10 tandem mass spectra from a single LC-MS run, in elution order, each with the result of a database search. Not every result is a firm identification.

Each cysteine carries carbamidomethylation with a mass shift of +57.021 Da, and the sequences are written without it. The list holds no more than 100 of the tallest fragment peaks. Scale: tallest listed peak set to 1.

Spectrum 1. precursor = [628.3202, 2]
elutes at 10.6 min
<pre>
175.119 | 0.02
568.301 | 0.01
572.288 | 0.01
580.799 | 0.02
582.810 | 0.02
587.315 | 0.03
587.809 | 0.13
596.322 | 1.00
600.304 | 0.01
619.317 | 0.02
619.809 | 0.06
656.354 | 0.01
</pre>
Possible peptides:
1. GPGGPR[Methyl]GGLGGGM[Oxidation]R: low, 55%
Assignments: 175.119 y(1), 596.322 prec-CH4SO^2, 619.317 prec-H2O^2, 619.809 prec-NH3^2

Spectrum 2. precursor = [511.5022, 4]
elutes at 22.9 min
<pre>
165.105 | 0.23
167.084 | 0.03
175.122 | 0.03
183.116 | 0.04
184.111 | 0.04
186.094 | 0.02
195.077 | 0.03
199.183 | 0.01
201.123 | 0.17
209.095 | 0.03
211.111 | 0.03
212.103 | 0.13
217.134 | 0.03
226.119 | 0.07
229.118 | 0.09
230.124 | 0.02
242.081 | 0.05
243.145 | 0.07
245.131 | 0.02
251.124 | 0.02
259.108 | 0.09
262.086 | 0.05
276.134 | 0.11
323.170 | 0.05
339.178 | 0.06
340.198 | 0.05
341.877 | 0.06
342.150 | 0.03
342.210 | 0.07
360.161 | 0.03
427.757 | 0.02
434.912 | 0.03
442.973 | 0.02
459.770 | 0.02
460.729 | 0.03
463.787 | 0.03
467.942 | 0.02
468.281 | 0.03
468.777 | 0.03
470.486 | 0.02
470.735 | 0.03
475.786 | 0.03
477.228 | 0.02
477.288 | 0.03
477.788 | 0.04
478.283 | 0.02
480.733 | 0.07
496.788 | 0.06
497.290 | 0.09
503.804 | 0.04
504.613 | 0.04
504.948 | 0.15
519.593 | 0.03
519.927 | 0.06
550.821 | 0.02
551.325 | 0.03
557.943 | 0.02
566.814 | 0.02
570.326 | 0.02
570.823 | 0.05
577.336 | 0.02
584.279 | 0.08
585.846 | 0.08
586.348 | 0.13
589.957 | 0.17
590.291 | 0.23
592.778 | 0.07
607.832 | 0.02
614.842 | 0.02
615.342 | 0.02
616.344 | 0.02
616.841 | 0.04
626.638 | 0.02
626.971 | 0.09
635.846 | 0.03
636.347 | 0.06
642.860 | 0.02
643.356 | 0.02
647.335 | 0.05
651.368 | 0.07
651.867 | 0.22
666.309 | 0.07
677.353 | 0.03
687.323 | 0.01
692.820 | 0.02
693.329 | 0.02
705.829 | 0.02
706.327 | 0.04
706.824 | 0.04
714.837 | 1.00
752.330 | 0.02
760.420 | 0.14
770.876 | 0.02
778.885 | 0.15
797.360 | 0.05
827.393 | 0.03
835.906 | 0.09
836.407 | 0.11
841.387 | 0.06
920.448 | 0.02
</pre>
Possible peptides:
1. FQPNKPFYTQDR[Methyl]CATR: fairly high, 95%
Assignments: 175.122 y(1), 677.353 y(5), 339.178 y(5)^2, 920.448 y(7), 460.729 y(7)^2, 592.778 y(9)^2, 666.309 y(10)^2, 714.837 y(11)^2, 778.885 y(12)^2, 519.593 y(12)^3, 835.906 y(13)^2, 276.134 b(2), 589.957 b(14)^3, 705.829 y(11)-H2O^2, 706.327 y(11)-NH3^2, 827.393 y(13)-NH3^2, 259.108 b(2)-NH3, 340.198 internal PNK, 590.291 b(14)^3 13C, 706.824 y(11)-NH3^2 13C, 836.407 y(13)^2 13C

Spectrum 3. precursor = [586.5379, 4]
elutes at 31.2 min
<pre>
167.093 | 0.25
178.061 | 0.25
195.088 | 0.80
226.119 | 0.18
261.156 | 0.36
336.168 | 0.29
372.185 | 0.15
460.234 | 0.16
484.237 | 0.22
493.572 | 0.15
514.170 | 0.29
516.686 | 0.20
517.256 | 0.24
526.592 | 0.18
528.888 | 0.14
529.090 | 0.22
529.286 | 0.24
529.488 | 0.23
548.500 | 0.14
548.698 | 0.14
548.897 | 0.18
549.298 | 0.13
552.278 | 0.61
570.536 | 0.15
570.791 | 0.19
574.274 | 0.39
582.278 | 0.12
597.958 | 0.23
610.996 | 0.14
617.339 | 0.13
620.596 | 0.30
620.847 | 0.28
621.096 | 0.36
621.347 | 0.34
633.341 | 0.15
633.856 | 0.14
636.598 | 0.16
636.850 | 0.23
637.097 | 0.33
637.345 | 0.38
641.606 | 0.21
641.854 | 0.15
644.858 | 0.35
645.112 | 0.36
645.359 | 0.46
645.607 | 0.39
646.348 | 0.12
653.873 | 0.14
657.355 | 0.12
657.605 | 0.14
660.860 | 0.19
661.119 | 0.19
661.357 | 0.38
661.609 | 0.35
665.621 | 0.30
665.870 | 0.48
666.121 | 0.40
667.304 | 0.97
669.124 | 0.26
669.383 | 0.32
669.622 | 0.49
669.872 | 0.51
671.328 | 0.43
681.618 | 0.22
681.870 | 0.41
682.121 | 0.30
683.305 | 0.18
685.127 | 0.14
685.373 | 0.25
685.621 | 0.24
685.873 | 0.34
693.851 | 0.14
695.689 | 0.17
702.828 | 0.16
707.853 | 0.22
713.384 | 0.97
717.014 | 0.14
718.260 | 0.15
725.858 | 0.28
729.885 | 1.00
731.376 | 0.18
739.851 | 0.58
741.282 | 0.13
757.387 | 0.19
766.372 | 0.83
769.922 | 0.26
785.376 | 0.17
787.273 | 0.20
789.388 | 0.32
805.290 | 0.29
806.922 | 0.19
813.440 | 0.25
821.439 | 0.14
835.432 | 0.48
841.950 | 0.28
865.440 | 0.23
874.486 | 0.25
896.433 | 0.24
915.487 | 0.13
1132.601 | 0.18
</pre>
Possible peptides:
1. GHM[Oxidation]GDFGSIHRPGIVVDYQNK: high, 99%
Assignments: 261.156 y(2), 552.278 y(4), 667.304 y(5), 766.372 y(6), 865.440 y(7), 1132.601 y(10), 644.858 y(11)^2, 713.384 y(12)^2, 769.922 y(13)^2, 813.440 y(14)^2, 841.950 y(15)^2, 915.487 y(16)^2, 717.014 y(19)^3, 195.088 b(2), 514.170 b(5), 718.260 b(7), 805.290 b(8), 683.305 b(13)^2, 739.851 b(14)^2, 493.572 b(14)^3, 789.388 b(15)^2, 526.592 b(15)^3, 896.433 b(17)^2, 597.958 b(17)^3, 372.185 y(3)-NH3, 787.273 b(8)-H2O, 167.093 a(2), 570.536 prec-CH4SO^4, 582.278 prec-NH3^4, 570.791 prec-CH4SO^4 13C, 645.359 y(11)^2 13C

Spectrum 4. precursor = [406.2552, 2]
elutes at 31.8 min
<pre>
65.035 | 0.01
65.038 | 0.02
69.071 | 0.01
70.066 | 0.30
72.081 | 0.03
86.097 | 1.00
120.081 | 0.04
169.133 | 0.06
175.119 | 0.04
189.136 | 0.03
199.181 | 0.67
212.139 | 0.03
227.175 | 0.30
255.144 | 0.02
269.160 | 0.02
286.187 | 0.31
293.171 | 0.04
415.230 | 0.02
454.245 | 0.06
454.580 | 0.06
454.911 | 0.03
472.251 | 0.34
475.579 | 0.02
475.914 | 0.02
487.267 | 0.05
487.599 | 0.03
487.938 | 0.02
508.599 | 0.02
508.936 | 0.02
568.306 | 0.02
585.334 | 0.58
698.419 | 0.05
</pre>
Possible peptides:
1. LLIGEPR[Methyl]: high, 99%
Assignments: 189.136 y(1), 286.187 y(2), 415.230 y(3), 472.251 y(4), 585.334 y(5), 293.171 y(5)^2, 698.419 y(6), 227.175 b(2), 269.160 y(2)-NH3, 454.245 y(4)-H2O, 568.306 y(5)-NH3, 199.181 a(2), 70.066 imm(P), 86.097 imm(L/I)

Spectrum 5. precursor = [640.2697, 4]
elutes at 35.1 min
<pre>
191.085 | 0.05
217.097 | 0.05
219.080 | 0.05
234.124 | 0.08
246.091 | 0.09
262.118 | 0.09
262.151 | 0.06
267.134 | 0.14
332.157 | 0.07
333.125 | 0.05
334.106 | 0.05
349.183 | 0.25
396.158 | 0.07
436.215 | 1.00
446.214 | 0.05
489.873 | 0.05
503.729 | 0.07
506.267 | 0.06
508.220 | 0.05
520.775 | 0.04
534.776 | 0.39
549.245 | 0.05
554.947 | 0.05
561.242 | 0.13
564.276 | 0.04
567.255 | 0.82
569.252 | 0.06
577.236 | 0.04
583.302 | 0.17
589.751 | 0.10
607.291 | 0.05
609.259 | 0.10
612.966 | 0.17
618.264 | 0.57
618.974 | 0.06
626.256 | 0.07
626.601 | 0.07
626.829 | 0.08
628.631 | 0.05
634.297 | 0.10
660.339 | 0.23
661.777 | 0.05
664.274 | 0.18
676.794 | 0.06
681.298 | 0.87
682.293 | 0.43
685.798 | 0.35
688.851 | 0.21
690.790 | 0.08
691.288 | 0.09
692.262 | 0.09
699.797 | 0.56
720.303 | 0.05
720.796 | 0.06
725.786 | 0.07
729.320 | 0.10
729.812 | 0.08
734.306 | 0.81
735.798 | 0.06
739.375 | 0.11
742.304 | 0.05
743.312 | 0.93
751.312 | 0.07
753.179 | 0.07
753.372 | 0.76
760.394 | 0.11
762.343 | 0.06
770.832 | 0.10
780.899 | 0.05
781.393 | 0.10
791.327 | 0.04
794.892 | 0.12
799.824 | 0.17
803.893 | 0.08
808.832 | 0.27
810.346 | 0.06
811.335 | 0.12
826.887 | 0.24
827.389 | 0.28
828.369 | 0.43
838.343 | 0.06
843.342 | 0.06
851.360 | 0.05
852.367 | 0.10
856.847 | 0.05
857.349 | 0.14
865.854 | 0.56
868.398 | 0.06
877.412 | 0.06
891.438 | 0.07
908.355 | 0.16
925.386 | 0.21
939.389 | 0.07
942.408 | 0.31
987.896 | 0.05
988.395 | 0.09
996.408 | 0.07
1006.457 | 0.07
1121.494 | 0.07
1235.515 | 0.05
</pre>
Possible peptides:
1. GPPSR[Methyl]GGHMDDGGYSMNFNMSSSR: high, 99%
Assignments: 262.151 y(2), 349.183 y(3), 436.215 y(4), 567.255 y(5), 681.298 y(6), 828.369 y(7), 942.408 y(8), 690.790 y(12)^2, 446.214 b(9)^2, 1006.457 b(10), 503.729 b(10)^2, 561.242 b(11)^2, 589.751 b(12)^2, 1235.515 b(13), 618.264 b(13)^2, 699.797 b(14)^2, 743.312 b(15)^2, 808.832 b(16)^2, 865.854 b(17)^2, 939.389 b(18)^2, 996.408 b(19)^2, 332.157 y(3)-NH3, 549.245 y(5)-H2O, 664.274 y(6)-NH3, 811.335 y(7)-NH3, 925.386 y(8)-NH3, 234.124 b(3)-H2O, 609.259 b(13)-H2O^2, 691.288 b(14)-NH3^2, 734.306 b(15)-H2O^2, 799.824 b(16)-H2O^2, 856.847 b(17)-H2O^2, 987.896 b(19)-NH3^2, 191.085 internal SM-CO, 219.080 internal SM, 246.091 internal MN, 262.118 internal NF, 333.125 internal SMN, 988.395 b(19)-NH3^2 13C

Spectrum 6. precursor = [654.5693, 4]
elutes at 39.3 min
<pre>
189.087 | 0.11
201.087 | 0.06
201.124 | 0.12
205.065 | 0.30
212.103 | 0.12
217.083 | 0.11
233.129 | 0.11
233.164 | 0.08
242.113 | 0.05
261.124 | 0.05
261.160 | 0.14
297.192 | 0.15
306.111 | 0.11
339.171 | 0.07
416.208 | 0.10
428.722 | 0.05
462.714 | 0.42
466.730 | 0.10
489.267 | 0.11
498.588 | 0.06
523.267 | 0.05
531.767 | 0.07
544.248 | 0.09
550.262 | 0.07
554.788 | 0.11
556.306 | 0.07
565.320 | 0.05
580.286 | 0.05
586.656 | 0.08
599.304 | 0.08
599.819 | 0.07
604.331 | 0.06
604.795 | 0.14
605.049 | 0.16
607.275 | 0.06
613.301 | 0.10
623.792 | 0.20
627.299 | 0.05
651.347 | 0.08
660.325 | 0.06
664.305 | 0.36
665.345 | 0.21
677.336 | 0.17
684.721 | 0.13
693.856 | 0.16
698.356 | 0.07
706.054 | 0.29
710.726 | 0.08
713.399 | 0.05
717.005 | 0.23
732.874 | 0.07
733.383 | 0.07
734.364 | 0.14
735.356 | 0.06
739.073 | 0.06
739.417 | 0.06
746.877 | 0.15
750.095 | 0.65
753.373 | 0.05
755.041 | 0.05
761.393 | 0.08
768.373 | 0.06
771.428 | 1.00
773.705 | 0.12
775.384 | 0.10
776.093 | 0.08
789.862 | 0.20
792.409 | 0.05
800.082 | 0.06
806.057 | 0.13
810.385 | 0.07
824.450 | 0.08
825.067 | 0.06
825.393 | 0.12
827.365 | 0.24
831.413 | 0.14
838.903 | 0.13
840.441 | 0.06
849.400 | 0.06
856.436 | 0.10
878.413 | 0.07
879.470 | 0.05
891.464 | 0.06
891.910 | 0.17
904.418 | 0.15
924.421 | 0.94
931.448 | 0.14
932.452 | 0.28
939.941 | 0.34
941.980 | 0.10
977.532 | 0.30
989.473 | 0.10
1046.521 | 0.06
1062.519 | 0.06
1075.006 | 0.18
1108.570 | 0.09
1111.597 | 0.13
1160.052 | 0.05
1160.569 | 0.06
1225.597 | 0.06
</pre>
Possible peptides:
1. AAGPGLGNVAMGPR[Methyl]QHYPYGGPYDR: high, 99%
Assignments: 550.262 y(4), 607.275 y(5), 664.305 y(6), 827.365 y(7), 924.421 y(8), 462.714 y(8)^2, 544.248 y(9)^2, 810.385 y(13)^2, 838.903 y(14)^2, 904.418 y(15)^2, 939.941 y(16)^2, 989.473 y(17)^2, 1075.006 y(19)^2, 717.005 y(19)^3, 1160.052 y(21)^2, 773.705 y(21)^3, 806.057 y(22)^3, 604.795 y(22)^4, 825.067 y(23)^3, 212.103 internal GPG, 599.304 internal R[Methyl]QHY, 605.049 y(22)^4 13C

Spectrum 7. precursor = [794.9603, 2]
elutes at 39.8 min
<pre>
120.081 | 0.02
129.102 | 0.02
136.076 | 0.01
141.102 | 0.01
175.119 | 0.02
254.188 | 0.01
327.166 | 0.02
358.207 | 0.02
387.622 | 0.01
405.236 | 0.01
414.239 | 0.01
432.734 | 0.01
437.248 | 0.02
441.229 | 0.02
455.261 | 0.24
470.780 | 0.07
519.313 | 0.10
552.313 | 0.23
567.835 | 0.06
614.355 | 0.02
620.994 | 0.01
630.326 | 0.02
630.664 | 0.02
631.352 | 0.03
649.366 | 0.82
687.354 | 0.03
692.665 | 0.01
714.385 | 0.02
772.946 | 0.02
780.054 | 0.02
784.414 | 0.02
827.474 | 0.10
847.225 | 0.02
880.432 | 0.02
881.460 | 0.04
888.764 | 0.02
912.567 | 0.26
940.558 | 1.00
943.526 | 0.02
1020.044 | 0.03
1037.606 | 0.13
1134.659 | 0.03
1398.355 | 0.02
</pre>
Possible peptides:
1. TAR[Methyl]GGGLSLLPPPPGGK: fairly high, 90%
Assignments: 358.207 y(4), 455.261 y(5), 552.313 y(6), 649.366 y(7), 714.385 b(8), 827.474 b(9), 414.239 b(9)^2, 940.558 b(10), 470.780 b(10)^2, 1037.606 b(11), 519.313 b(11)^2, 1134.659 b(12), 567.835 b(12)^2, 129.102 y(1)-H2O, 405.236 b(9)-H2O^2, 912.567 a(10)

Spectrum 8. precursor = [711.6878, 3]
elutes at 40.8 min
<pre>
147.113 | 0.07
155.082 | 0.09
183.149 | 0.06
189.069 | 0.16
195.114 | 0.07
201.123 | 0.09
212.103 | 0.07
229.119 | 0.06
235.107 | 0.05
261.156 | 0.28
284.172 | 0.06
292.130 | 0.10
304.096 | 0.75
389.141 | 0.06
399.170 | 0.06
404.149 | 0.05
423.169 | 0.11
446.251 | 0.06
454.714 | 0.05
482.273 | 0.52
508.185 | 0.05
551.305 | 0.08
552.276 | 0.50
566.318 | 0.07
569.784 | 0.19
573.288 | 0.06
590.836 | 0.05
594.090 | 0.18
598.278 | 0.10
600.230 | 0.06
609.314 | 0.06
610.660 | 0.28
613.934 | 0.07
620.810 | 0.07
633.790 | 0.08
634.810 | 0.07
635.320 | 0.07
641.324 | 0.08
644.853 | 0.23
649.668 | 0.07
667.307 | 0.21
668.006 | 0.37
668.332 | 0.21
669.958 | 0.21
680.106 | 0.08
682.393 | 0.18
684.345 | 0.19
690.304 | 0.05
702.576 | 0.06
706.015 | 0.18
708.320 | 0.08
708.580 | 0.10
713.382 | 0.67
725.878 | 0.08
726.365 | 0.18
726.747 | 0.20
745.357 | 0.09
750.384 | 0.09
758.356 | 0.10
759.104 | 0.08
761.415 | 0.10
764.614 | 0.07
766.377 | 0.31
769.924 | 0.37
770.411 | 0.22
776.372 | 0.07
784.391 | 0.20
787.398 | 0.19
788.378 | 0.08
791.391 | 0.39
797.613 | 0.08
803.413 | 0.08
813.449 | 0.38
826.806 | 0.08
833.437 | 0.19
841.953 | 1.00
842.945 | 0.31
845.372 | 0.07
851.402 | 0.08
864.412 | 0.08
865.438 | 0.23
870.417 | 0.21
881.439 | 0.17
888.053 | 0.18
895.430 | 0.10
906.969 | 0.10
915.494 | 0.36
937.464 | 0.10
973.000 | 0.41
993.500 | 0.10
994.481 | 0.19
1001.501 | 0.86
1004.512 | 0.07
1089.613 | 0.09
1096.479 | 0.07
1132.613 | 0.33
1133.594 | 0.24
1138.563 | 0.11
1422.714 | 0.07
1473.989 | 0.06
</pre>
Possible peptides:
1. MGDFGSIHRPGIVVDYQNK: high, 99%
Assignments: 147.113 y(1), 261.156 y(2), 195.114 y(3)^2, 552.276 y(4), 667.307 y(5), 766.377 y(6), 865.438 y(7), 1132.613 y(10), 644.853 y(11)^2, 713.382 y(12)^2, 769.924 y(13)^2, 813.449 y(14)^2, 841.953 y(15)^2, 915.494 y(16)^2, 610.660 y(16)^3, 973.000 y(17)^2, 1001.501 y(18)^2, 668.006 y(18)^3, 189.069 b(2), 304.096 b(3), 508.185 b(5), 845.372 b(8), 634.810 b(12)^2, 684.345 b(13)^2, 791.391 b(15)^2, 761.415 y(13)-NH3^2, 833.437 y(15)-NH3^2, 906.969 y(16)-NH3^2, 864.412 b(16)-NH3^2, 706.015 prec-NH3^3, 155.082 internal PG, 201.123 internal SI, 292.130 internal YQ

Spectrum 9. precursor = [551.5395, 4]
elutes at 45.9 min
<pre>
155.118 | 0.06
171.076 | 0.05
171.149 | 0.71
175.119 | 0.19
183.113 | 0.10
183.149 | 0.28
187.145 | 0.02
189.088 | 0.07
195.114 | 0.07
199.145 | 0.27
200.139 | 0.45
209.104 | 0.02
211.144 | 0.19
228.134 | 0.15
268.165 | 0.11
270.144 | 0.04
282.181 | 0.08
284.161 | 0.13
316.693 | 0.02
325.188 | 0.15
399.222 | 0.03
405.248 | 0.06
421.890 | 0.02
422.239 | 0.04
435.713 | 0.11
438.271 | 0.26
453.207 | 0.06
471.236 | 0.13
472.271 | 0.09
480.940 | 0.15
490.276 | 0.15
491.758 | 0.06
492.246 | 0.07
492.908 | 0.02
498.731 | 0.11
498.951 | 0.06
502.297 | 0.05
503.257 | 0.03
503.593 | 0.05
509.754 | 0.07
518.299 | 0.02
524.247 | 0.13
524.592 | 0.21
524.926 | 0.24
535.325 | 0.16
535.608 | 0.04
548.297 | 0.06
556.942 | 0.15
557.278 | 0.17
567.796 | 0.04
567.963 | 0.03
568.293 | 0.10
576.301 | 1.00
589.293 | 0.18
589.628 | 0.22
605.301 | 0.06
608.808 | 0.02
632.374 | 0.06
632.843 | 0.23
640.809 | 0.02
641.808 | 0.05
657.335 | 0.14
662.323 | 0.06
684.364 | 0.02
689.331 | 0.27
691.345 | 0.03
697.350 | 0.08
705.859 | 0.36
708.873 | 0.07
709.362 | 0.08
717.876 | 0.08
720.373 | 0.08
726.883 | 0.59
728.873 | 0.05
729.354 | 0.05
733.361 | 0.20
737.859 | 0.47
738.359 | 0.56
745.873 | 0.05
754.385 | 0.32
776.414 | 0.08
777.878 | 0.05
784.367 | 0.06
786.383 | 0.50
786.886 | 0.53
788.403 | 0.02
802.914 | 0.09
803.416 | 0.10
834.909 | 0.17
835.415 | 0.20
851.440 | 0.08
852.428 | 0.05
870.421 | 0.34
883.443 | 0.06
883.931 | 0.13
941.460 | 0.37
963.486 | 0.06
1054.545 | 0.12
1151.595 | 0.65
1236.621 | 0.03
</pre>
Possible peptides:
1. NLPLPPPPPPR[Methyl]GGDLM[Oxidation]AYDR: high, 99%
Assignments: 175.119 y(1), 453.207 y(3), 524.247 y(4), 784.367 y(6), 640.809 y(11)^2, 689.331 y(12)^2, 737.859 y(13)^2, 492.246 y(13)^3, 786.383 y(14)^2, 524.592 y(14)^3, 834.909 y(15)^2, 556.942 y(15)^3, 883.443 y(16)^2, 589.293 y(16)^3, 228.134 b(2), 325.188 b(3), 438.271 b(4), 535.325 b(5), 632.374 b(6), 608.808 y(11)-CH4SO^2, 657.335 y(12)-CH4SO^2, 705.859 y(13)-CH4SO^2, 729.354 y(13)-NH3^2, 754.385 y(14)-CH4SO^2, 777.878 y(14)-NH3^2, 802.914 y(15)-CH4SO^2, 851.440 y(16)-CH4SO^2, 518.299 b(5)-NH3, 200.139 a(2), 405.248 internal PLPP, 524.926 y(14)^3 13C, 557.278 y(15)^3 13C, 589.628 y(16)^3 13C, 738.359 y(13)^2 13C, 786.886 y(14)^2 13C, 803.416 y(15)-CH4SO^2 13C, 835.415 y(15)^2 13C

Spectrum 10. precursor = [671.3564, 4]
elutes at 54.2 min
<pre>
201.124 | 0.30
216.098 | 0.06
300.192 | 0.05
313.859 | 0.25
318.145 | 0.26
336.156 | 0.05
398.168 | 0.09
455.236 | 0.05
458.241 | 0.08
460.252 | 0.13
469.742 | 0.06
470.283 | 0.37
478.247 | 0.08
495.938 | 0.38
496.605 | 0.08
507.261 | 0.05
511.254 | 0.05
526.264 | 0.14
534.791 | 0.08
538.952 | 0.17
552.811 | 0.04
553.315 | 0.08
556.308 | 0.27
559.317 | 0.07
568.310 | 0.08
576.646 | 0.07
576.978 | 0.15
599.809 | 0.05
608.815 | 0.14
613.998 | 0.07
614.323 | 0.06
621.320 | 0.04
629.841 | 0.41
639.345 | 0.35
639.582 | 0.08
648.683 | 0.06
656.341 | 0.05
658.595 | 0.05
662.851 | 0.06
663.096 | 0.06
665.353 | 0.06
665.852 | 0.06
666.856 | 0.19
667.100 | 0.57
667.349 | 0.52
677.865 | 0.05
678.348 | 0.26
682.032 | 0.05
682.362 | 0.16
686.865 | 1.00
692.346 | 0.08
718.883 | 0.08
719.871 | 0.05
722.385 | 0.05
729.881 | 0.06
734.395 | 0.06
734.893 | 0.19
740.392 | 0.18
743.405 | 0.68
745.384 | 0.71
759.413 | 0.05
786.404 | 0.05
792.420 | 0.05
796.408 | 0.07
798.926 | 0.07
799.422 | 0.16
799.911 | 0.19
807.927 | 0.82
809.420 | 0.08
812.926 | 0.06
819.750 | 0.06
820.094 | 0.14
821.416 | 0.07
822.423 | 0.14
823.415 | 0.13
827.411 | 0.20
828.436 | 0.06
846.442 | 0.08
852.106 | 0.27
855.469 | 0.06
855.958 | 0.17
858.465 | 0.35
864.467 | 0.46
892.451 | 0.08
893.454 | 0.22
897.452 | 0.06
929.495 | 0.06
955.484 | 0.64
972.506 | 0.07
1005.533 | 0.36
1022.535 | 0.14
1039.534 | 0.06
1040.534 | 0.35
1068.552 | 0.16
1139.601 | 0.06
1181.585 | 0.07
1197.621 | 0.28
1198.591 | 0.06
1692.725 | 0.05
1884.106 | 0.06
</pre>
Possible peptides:
1. KPANDITSQLEINFGDLGR[Methyl]PGRGGR: low, 45%
2. KPANDITSQLEINFGDLGRPGR[Methyl]GGR: low, 45%
The site of the modification is ambiguous.
Assignments (top candidate): 470.283 y(9)^2, 313.859 y(9)^3, 556.308 y(11)^2, 629.841 y(12)^2, 686.865 y(13)^2, 458.241 y(13)^3, 743.405 y(14)^2, 495.938 y(14)^3, 807.927 y(15)^2, 538.952 y(15)^3, 864.467 y(16)^2, 576.646 y(16)^3, 1022.535 y(19)^2, 682.032 y(19)^3, 819.750 y(23)^3, 852.106 y(24)^3, 526.264 b(5), 639.345 b(6), 740.392 b(7), 955.484 b(9), 478.247 b(9)^2, 1068.552 b(10), 534.791 b(10)^2, 1197.621 b(11), 786.404 b(14)^2, 621.320 y(12)-NH3^2, 677.865 y(13)-H2O^2, 678.348 y(13)-NH3^2, 734.395 y(14)-H2O^2, 734.893 y(14)-NH3^2, 798.926 y(15)-H2O^2, 799.422 y(15)-NH3^2, 855.469 y(16)-H2O^2, 855.958 y(16)-NH3^2, 722.385 b(7)-H2O, 809.420 b(8)-H2O, 666.856 prec-H2O^4, 667.100 prec-NH3^4, 216.098 internal SQ, 398.168 internal PAND, 511.254 internal PANDI, 576.978 y(16)^3 13C, 667.349 prec-NH3^4 13C

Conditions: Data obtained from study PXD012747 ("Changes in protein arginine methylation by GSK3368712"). The sample was prepared from Homo sapiens. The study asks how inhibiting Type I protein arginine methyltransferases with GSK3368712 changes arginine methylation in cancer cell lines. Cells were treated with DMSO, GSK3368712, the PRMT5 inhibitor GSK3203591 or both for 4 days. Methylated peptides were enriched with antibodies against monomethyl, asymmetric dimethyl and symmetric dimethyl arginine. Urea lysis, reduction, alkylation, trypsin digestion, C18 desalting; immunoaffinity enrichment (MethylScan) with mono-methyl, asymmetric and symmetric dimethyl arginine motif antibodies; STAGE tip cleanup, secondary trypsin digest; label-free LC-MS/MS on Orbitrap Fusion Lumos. Enzymatic digestion was performed using trypsin. Spectra were acquired by HCD fragmentation.